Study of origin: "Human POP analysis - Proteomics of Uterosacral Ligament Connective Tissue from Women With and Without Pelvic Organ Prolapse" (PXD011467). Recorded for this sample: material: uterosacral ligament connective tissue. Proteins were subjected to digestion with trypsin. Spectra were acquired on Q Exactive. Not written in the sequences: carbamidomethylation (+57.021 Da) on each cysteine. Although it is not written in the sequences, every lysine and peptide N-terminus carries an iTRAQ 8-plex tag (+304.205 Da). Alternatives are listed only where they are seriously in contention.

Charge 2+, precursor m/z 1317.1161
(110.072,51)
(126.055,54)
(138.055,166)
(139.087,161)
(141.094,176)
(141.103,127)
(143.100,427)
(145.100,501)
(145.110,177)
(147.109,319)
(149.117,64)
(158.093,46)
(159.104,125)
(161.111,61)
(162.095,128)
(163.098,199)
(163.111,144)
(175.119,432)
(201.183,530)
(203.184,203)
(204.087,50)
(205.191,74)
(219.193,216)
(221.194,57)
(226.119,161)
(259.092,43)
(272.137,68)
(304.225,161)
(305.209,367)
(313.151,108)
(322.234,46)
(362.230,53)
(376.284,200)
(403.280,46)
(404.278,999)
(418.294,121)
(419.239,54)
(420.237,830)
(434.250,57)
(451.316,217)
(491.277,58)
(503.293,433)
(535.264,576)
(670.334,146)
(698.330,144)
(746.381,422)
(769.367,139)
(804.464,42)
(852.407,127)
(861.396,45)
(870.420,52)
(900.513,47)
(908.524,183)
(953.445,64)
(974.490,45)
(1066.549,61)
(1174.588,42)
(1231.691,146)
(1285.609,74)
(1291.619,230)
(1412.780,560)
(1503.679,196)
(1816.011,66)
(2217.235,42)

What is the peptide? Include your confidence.
  N[Deamidated]DYATM[Oxidation]LPDSTEIDQDTINR (confident)

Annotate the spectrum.
| m/z | ion |
|---|---|
| 158.093 | y1-17 |
| 175.119 | y1 |
| 272.137 | y2-17 |
| 420.237 | b1 |
| 503.293 | y4 |
| 535.264 | b2 |
| 670.334 | a3 |
| 698.330 | b3 |
| 746.381 | y6 |
| 769.367 | b4 |
| 852.407 | b5-18 |
| 861.396 | y7 |
| 870.420 | b5 |
| 953.445 | b6-64 |
| 974.490 | y8 |
| 1291.619 | y11 |
| 1503.679 | y13 |

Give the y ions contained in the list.
y1, y4, y6, y7, y8, y11 and y13.

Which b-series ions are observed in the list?
b1, b2, b3, b4 and b5.